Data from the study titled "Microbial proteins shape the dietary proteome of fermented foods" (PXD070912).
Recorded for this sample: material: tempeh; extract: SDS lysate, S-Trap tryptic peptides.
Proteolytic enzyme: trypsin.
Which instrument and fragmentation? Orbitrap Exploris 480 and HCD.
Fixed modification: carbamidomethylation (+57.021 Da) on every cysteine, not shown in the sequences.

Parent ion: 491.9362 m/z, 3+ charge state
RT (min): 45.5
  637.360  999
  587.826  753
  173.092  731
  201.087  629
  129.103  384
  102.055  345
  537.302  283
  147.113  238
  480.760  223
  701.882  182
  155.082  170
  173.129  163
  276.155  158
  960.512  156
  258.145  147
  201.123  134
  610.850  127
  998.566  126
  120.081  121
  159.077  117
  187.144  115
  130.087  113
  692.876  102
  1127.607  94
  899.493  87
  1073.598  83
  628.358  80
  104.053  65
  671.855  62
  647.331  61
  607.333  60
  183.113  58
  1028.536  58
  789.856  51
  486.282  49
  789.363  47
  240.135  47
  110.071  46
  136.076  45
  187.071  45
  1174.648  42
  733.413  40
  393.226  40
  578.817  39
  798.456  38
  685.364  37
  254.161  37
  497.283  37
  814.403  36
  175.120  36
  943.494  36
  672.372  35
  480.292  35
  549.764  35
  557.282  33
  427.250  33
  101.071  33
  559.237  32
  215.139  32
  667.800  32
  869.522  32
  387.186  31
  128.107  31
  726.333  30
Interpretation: AEVTLGTRQLEEK (almost certain, 99%)
Mods: none | Chemical formula: C62H108N18O23 | Precursor error: +2.2 ppm | Intensity explained: 76% | Bond coverage: 7 of 12 | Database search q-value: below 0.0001 | Residues whose order the peaks leave open: G6-E11
Marked peaks: 101.071 = imm. Q, 102.055 = imm. E, 129.103 = y1-H2O, 130.087 = y1-NH3, 147.113 = y1, 159.077 = int GT, 173.092 = a2, 173.129 = int VT-CO, 183.113 = int VT-H2O, 187.144 = int TL-CO, 201.087 = b2, 201.123 = int VT, 215.139 = int TL, 258.145 = y2-H2O, 276.155 = y2, 387.186 = y3-H2O, 480.760 = y8^2, 537.302 = y9^2, 578.817 = y10-H2O^2, 587.826 = y10^2, 628.358 = y11-H2O^2, 637.360 = y11^2, 692.876 = y12-H2O^2, 701.882 = y12^2, 943.494 = y8-NH3, 960.512 = y8, 1073.598 = y9, 1174.648 = y10